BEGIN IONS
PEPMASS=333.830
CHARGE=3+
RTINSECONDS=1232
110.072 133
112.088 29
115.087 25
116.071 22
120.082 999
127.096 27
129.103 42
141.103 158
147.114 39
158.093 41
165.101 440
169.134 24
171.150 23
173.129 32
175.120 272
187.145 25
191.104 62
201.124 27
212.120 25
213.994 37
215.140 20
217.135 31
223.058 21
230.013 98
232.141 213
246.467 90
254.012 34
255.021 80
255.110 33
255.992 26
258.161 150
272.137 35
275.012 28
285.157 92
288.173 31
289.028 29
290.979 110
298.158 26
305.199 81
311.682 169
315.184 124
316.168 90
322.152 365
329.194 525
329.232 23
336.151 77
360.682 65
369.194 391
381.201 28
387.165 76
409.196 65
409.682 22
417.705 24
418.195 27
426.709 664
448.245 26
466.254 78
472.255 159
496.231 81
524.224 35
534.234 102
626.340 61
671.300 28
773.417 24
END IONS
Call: FDDRHPGR
How sure: highly likely, 90%
Cleavages seen: 7 of 7
Stretches of unproven order: none
Identified fragments: 120.082 [immonium F]; 426.709 [y(7)++]; 329.194 [y(3)+]; 165.101 [y(3)++]; 369.194 [y(6)++]; 175.120 [y(1)+]; 232.141 [y(2)+]; 311.682 [y(5)++]; 110.072 [immonium H]; 534.234 [b(4)+]; 246.467 [y(6)+++]; 466.254 [y(4)+]; 336.151 [b(5)++]; 387.165 [int. DDR]; 409.196 [int. DRH]; 360.682 [y(6)-NH3++]; 158.093 [y(1)-NH3+]; 272.137 [int. DR]; 524.224 [int. DDRH]; 112.088 [immonium R-NH3]; 418.195 [y(7)-NH3++]; 448.245 [y(4)-H2O+]; 417.705 [y(7)-H2O++]

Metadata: Organism of origin: Homo sapiens. Dissociation method: HCD.